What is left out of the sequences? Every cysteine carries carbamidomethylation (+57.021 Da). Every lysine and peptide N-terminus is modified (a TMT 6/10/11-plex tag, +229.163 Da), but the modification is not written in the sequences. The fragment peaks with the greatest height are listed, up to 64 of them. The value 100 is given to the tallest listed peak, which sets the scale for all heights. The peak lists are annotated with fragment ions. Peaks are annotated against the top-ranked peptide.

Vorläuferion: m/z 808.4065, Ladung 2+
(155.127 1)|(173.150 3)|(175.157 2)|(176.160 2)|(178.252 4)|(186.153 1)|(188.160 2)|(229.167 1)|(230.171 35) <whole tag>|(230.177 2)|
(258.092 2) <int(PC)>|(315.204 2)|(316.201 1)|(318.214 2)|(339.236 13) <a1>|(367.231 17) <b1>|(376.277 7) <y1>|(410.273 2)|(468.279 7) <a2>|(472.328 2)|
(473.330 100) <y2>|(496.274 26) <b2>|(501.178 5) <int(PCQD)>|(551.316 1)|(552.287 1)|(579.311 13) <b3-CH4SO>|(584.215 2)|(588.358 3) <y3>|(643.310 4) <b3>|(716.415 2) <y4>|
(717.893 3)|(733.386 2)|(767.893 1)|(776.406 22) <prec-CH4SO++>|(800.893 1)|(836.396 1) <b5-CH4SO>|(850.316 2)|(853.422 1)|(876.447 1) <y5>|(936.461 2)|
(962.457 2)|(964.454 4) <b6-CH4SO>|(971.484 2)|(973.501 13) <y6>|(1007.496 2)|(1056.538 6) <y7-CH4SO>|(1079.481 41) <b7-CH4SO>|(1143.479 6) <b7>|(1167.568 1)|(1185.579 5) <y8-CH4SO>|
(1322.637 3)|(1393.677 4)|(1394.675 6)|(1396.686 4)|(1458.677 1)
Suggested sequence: HEM[Oxidation]PCQDPK (99%)
Mods: oxidation on M3
Precursor error: +5.2 ppm
Cleavages seen: 8 of 8
Source protein: Glutamate synthase (NADPH), homotetrameric (Dhaf_3501, B8FQ58)
Location: 8-16
Organism: Desulfitobacterium hafniense
Observed mass: 1614.798 Da
Residues whose order the peaks leave open: none

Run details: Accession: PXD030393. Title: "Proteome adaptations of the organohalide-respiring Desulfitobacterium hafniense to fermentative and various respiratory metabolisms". The sample was taken from Desulfitobacterium hafniense DCB-2. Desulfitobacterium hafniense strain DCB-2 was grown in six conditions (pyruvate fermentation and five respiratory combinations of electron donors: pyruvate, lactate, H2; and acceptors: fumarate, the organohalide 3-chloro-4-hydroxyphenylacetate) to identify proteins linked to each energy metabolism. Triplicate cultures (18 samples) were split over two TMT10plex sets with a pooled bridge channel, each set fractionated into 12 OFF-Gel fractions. Experimental condition: strain: DCB-2; material: cells; extract: OFF-Gel peptide fraction; fraction: 04. The proteins underwent trypsin digestion. MS/MS on Orbitrap Fusion Lumos, fragmentation by HCD.